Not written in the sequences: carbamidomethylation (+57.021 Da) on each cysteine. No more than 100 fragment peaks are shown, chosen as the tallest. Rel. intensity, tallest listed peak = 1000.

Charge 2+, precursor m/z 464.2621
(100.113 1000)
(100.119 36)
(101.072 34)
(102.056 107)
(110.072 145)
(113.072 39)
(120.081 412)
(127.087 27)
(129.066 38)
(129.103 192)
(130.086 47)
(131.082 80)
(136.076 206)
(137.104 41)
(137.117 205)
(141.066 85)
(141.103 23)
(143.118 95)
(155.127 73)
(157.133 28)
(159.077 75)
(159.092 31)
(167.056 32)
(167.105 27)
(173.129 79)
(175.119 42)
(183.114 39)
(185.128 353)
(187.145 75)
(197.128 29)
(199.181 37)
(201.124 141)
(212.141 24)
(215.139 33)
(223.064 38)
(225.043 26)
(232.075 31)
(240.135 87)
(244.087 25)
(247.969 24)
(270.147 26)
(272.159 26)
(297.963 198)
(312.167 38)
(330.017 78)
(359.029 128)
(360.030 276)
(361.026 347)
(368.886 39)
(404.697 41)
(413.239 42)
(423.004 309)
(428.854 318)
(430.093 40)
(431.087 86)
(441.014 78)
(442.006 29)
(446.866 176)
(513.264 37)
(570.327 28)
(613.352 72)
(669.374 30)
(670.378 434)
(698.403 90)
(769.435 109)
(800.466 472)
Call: GTVGSILDR(+10) - confident, 99%
Modified residues: a heavy SILAC label on R9
Calculated monoisotopic mass: 926.5061 Da
Precursor mass error: +3.9 ppm
Matched intensity: 16%
Observed mass: 926.510 Da
Order not shown by the fragments: G1-T2, S5-I6, L7-D8
Annotated peaks: 185.128 y1+; 413.239 y3+; 613.352 y5+; 670.378 y6+; 159.077 b2+; 141.066 b2-H2O+; 240.135 b3-H2O+; 131.082 a2+

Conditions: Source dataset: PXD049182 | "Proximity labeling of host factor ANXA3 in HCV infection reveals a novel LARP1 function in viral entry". The sample: organism: Homo sapiens; hepatitis C virus; strain: Huh7.5; material: cell lysate streptavidin pull-down; extract: biotinylated proteins, streptavidin enrichment, in-gel trypsin digest. The peptides come from proteins digested with trypsin. The peptide ions were fragmented by HCD; the mass spectrometer was Q Exactive.